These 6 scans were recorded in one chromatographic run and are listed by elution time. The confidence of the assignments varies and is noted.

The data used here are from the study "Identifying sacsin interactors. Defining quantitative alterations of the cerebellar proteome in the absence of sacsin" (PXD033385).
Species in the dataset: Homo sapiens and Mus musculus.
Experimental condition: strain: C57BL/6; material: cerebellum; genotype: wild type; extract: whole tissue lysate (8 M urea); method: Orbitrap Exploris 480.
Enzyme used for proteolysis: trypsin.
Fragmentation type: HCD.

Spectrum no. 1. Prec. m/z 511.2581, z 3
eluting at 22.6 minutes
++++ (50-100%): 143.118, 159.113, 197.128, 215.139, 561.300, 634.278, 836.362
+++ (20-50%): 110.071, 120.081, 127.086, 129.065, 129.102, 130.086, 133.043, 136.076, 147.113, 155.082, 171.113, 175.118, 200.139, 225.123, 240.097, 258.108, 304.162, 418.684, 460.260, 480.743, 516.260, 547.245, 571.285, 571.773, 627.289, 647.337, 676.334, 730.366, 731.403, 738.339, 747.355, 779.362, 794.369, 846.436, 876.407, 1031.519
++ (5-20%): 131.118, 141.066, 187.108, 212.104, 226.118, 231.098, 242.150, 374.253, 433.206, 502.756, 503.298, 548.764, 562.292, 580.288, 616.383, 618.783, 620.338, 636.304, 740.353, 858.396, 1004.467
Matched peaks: 147.113 (y1); 374.253 (y3); 503.298 (y4); 616.383 (y5); 731.403 (y6); 846.436 (y7); 480.743 (y8²⁺); 1031.519 (y9); 516.260 (y9²⁺); 580.288 (y10²⁺); 129.102 (y1-H2O); 130.086 (y1-NH3); 200.139 (y2-H2O); 571.285 (y10-H2O²⁺); 571.773 (y10-NH3²⁺); 636.304 (y11-NH3²⁺); 225.123 (b2-H2O); 215.139 (a2)
Best hit: ELEQANDDLERAK picked at isotope +1 (90%)
Modifications: none
Molecular formula: C62H103N19O26
Cleavages seen: 9 of 12
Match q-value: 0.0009

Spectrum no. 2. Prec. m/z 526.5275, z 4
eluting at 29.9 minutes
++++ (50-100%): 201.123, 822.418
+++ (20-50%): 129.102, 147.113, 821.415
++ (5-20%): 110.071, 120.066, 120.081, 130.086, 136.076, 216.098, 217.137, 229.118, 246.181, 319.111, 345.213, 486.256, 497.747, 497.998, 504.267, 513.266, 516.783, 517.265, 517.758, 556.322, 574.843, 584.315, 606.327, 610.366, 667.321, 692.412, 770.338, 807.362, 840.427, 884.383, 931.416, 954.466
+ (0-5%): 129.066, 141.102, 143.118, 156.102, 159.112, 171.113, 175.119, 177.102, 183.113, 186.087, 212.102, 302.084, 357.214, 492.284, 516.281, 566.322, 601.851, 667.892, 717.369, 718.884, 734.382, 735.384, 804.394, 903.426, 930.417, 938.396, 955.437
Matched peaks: 147.113 (y1); 246.181 (y2); 504.267 (y4); 667.321 (y5); 770.338 (y6); 884.383 (y7); 574.843 (b10²⁺); 610.366 (b11²⁺); 718.884 (b13²⁺); 129.102 (y1-H2O); 130.086 (y1-NH3); 357.214 (y3-H2O); 486.256 (y4-H2O); 938.396 (y8-NH3); 566.322 (b10-NH3²⁺); 601.851 (b11-NH3²⁺); 110.071 (immonium H); 136.076 (immonium Y)
Best hit: KLTGIKHELQANCYEEVK (90%)
Modifications: none
Molecular formula: C92H151N25O29S
Cleavages seen: 7 of 17
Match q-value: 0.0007

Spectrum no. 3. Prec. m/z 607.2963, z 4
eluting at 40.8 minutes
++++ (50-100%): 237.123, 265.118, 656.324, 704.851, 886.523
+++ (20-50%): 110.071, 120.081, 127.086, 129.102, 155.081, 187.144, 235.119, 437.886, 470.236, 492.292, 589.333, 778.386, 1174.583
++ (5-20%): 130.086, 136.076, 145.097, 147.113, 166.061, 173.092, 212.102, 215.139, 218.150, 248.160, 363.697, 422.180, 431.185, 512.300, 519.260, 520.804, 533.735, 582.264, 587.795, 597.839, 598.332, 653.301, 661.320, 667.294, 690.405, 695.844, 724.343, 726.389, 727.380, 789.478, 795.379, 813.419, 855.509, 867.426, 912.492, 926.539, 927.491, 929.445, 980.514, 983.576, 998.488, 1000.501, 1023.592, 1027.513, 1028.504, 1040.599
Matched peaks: 147.113 (y1); 218.150 (y2); 867.426 (y7); 980.514 (y8); 431.185 (b7²⁺); 667.294 (b12²⁺); 129.102 (y1-H2O); 130.086 (y1-NH3); 422.180 (b7-H2O²⁺); 110.071 (immonium H); 120.081 (immonium F); 136.076 (immonium Y)
Best hit: MFDRHSSLAGCQIINYRTDAK (90%)
Modifications: none
Molecular formula: C103H164N32O32S2
Cleavages seen: 6 of 20
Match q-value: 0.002

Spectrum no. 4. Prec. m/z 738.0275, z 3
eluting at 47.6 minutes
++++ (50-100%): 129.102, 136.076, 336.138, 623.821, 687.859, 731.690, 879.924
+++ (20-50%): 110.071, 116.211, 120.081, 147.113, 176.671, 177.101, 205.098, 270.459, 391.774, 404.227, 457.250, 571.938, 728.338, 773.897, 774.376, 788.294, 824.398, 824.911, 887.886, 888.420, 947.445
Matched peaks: 147.113 (y1); 404.227 (y3); 687.859 (y14²⁺); 773.897 (y16²⁺); 824.398 (y17²⁺); 888.420 (y18²⁺); 205.098 (b2); 336.138 (b3); 129.102 (y1-H2O); 879.924 (y18-NH3²⁺); 177.101 (a2); 731.690 (precursor-NH3³⁺); 120.081 (immonium F)
Best hit: GFMVQTGDPTGTGRGGSSIWAK picked at isotope +2 (90%)
Modifications: none
Molecular formula: C95H148N28O31S
Cleavages seen: 8 of 21
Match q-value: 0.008
Protein: Peptidyl-prolyl cis-trans isomerase-like 3 (Ppil3, Q9D6L8)
Organism: Mus musculus

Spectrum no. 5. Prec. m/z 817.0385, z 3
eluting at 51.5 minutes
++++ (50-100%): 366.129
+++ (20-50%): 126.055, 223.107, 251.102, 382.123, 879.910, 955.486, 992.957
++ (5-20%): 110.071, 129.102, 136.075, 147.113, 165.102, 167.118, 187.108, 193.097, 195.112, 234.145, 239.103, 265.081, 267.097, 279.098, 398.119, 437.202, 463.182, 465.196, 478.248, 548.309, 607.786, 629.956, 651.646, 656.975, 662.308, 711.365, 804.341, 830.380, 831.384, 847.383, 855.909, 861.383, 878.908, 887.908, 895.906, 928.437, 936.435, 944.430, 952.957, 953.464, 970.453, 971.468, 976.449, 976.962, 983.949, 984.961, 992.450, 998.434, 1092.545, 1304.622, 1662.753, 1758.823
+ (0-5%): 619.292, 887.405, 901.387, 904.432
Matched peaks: 147.113 (y1); 234.145 (y2); 711.365 (y6); 955.486 (y8); 478.248 (y8²⁺); 1092.545 (y9); 1304.622 (y11); 831.384 (y14²⁺); 1758.823 (y15); 879.910 (y15²⁺); 936.435 (y16²⁺); 992.957 (y17²⁺); 251.102 (b2); 366.129 (b3); 465.196 (b4); 129.102 (y1-H2O); 983.949 (y17-H2O²⁺); 998.434 (b9-H2O); 223.107 (a2); 437.202 (a4); 167.118 (int(PP-CO)); 195.112 (int(PP)); 279.098 (int(YD)); 110.071 (immonium H); 136.075 (immonium Y)
Best hit: SYDVP[Oxidation]P[Oxidation]PPMEPDHPFYSNISK (25%) or SYDVPPPP[Oxidation]M[Oxidation]EPDHPFYSNISK (20%) or SYDVP[Oxidation]PP[Oxidation]PMEPDHPFYSNISK (10%) or SYDVPP[Oxidation]P[Oxidation]PMEPDHPFYSNISK (5%)
Localization is not certain.

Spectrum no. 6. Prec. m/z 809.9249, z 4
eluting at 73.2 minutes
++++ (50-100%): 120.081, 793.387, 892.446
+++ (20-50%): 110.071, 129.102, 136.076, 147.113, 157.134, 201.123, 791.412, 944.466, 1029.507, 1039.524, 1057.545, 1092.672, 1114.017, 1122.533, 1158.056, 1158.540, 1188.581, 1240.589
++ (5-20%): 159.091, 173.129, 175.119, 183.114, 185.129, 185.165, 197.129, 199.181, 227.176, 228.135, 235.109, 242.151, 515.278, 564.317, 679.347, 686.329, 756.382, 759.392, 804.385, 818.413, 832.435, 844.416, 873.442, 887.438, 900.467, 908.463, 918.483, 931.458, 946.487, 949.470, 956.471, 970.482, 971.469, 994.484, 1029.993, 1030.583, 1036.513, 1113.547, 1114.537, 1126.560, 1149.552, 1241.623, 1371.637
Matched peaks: 175.119 (y1); 564.317 (y4); 679.347 (y5); 793.387 (y6); 892.446 (y7); 1039.524 (y8); 1126.560 (y9); 1240.589 (y10); 1371.637 (y11); 686.329 (y11²⁺); 971.469 (y17-NH3²⁺); 185.165 (a2); 110.071 (immonium H); 120.081 (immonium F)
Best hit: VLKQVHPDTGISSKAMGIMNSFVNDIFER picked at isotope +3 (90%)
Modifications: none
Molecular formula: C142H229N39O43S2
Cleavages seen: 9 of 28
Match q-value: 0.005